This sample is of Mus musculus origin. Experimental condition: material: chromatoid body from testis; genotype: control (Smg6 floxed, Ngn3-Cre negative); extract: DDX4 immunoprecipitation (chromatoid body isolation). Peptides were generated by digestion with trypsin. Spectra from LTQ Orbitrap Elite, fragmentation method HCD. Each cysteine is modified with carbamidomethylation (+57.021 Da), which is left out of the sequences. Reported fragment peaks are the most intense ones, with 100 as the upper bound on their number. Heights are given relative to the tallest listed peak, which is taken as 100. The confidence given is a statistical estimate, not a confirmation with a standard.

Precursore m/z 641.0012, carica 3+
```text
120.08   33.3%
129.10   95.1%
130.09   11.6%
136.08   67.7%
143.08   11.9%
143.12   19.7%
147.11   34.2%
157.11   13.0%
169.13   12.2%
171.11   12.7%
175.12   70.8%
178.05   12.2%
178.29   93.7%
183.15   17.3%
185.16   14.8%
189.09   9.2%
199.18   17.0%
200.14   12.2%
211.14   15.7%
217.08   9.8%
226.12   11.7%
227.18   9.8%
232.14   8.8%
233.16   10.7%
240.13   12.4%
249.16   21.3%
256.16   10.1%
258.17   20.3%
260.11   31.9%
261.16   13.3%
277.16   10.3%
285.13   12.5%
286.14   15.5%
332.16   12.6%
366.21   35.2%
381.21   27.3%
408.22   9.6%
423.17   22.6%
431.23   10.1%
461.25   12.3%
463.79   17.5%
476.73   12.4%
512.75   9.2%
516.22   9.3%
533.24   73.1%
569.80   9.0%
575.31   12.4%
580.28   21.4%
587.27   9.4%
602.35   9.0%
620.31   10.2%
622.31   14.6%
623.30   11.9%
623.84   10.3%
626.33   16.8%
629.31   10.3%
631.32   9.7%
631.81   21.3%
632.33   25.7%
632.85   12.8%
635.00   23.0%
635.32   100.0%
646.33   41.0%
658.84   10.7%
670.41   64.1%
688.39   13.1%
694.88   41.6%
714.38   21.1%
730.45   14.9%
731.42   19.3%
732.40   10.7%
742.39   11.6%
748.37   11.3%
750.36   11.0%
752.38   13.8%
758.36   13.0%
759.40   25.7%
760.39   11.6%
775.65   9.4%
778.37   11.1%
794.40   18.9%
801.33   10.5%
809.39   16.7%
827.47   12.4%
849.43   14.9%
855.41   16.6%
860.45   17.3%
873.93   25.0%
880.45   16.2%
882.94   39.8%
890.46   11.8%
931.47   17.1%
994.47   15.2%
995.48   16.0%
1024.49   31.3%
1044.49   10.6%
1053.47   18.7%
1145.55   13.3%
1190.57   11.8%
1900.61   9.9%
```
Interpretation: RFNDLITNSESEIARR (99%)
Mods: none; Chemical formula: C80H133N27O28; Monoisotopic mass: 1919.9813 Da; Share of listed intensity explained: 34%; Bond coverage: 10 of 15; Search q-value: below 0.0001; Source protein: Coiled-coil domain-containing protein 40 (Ccdc40, Q8BI79); Position in protein: 754-769; Residues whose order the peaks leave open: F2-N3, N8-E10, S11-E12, A14-R15
Fragment ions: 635.32 [p-NH3+++] | 533.24 [b4] | 175.12 [y1] | 694.88 [y12++] | 646.33 [b5] | 882.94 [y15++] | 366.21 [y6++] | 120.08 [Imm-F] | 759.40 [b6] | 873.93 [b15++] | 635.00 [p-H2O+++] | 714.38 [y6-NH3] | 258.17 [y4++] | 731.42 [y6] | 860.45 [b7] | 752.38 [y13++] | 1145.55 [y10-NH3] | 157.11 [y1-H2O] | 1190.57 [b10] | 742.39 [b6-NH3] | 760.39 [b13++] | 1044.49 [y9-NH3] | 629.31 [b5-NH3] | 587.27 [b10-NH3++] | 516.22 [b4-NH3]